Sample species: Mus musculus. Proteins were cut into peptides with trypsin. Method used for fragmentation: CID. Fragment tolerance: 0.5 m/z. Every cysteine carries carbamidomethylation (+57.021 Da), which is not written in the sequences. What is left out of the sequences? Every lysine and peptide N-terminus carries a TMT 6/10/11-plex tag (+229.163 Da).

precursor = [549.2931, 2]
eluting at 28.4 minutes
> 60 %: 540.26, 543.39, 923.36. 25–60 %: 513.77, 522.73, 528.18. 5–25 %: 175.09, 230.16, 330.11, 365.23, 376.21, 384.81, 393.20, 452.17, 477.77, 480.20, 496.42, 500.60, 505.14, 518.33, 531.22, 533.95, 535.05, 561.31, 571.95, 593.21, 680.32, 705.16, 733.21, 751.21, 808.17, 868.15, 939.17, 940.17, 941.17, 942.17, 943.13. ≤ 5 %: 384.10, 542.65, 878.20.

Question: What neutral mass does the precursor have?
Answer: 1096.572 Da, obtained as 2 × (m/z − 1.00728).

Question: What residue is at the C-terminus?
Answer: Arginine, written R.

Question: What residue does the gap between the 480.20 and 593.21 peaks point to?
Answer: The step is 113.01; leucine or isoleucine (L/I) has residue mass 113.08 and matches it.

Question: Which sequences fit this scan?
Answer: YSISAGDR (very strong)

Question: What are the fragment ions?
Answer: 923.36 -> b7 | 540.26 -> precursor-H2O^2 | 705.16 -> y7 | 175.09 -> y1 | 680.32 -> b4 | 593.21 -> b3 | 393.20 -> b1 | 751.21 -> b5 | 505.14 -> y5 | 808.17 -> b6 | 480.20 -> b2 | 330.11 -> y3-NH3 | 365.23 -> a1 | 733.21 -> b5-H2O | 452.17 -> a2

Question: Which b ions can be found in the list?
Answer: b1, b2, b3, b4, b5, b6 and b7.

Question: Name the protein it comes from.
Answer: Protocadherin Fat 4 (Fat4, Q2PZL6), residues 726 to 733.